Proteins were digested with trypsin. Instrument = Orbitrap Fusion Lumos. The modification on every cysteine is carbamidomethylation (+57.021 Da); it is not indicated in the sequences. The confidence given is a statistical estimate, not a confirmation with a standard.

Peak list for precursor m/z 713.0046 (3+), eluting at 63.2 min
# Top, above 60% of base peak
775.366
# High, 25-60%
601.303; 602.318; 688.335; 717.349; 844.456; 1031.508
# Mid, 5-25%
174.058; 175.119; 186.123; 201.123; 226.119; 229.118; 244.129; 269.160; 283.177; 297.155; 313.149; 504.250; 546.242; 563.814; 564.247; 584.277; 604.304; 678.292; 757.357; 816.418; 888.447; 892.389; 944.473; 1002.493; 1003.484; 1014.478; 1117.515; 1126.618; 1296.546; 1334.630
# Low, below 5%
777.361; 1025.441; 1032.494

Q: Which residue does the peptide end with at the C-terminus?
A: Arginine, i.e. R.

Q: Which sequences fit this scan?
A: (ac)-MDKFNVDKDNISSPSQGGR
Match confidence: 99%

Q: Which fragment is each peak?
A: y1 175.12; y5 504.25; y6 601.30; y7 688.34; y8 775.37; y9 888.45; y10 1002.49; y11 1117.52; b1 174.06; b4 564.25; b5 678.29; b6 777.36; b7 892.39; y6-NH3 584.28; y8-H2O 757.36; internal IS 201.12; internal DK 244.13; internal PSQ 313.15

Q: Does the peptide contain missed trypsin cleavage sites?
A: 2 found, after K3 and K8.